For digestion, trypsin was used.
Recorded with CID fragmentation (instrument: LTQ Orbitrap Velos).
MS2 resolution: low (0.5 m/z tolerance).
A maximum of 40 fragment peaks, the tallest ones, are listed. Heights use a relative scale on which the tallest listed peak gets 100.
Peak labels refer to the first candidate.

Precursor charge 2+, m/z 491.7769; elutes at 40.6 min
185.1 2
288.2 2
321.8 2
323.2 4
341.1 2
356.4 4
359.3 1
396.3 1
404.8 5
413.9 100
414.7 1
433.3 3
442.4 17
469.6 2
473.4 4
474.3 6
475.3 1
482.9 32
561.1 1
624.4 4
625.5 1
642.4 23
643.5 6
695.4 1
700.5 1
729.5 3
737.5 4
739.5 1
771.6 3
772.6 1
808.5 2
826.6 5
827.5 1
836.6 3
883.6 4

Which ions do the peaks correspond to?
| m/z | ion |
|---|---|
| 474.3 | y3 |
| 642.4 | y5 |
| 321.8 | y5++ |
| 729.5 | y6 |
| 826.6 | y7 |
| 413.9 | y7++ |
| 883.6 | y8 |
| 442.4 | y8++ |
| 341.1 | b4 |
| 695.4 | b7 |
| 624.4 | y5-H2O |
| 356.4 | y6-H2O++ |
| 433.3 | y8-H2O++ |
| 323.2 | b4-H2O |
| 482.9 | precursor-H2O++ |
| 475.3 | y3 13C |
| 643.5 | y5 13C |
| 827.5 | y7 13C |

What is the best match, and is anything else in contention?
1) VGPSPAWLR (prob. 99%)

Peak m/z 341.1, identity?
That peak, m/z 341.1, is b4: the first 4 residues (VGPS), charge 1+.

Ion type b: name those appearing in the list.
b4 and b7.